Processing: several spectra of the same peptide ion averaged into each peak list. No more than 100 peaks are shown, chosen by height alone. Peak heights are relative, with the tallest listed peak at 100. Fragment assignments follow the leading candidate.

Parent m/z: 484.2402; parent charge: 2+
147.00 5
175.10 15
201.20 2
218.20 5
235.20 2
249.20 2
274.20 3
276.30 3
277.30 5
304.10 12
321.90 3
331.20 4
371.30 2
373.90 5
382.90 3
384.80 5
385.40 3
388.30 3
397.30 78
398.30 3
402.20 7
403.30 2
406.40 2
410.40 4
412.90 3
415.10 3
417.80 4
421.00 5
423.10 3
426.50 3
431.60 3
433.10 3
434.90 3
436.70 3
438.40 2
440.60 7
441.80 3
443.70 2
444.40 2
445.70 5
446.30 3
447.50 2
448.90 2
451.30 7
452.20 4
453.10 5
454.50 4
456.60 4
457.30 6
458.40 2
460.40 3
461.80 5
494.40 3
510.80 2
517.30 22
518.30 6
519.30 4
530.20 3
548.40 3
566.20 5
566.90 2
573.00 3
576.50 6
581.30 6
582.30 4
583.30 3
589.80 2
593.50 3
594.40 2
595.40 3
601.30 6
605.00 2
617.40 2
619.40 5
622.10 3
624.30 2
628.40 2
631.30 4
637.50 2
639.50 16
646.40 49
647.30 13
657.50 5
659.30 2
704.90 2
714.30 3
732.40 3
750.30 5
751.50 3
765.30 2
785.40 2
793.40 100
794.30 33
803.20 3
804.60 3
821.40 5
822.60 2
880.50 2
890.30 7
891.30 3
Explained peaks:
* 218.20 = y2 +AK
* 331.20 = y3 +L
* 517.30 = y5 +DA
* 646.40 = y6 +E
* 793.40 = y7 +F
* 397.30 = y7++
* 880.50 = y8 +S
* 175.10 = b2 +SS
* 566.20 = b5 +FED
* 750.30 = b7 +AL
* 821.40 = b8 +A
* 304.10 = b3-H2O
* 732.40 = b7-H2O
* 518.30 = y5 M+1
* 647.30 = y6 M+1
* 794.30 = y7 M+1
* 822.60 = b8 M+1
Possible peptides:
* SSFEDALAK (99%)
PTMs: none | Backbone bonds with an ion: 8 of 8 | Protein match: Putative glycine--tRNA ligase (grs1, Q10179) | Order taken from the database: none

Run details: The sample analysed here came from Schizosaccharomyces pombe. Fragmented by CID. Expect fragment mass errors of up to 0.5 m/z.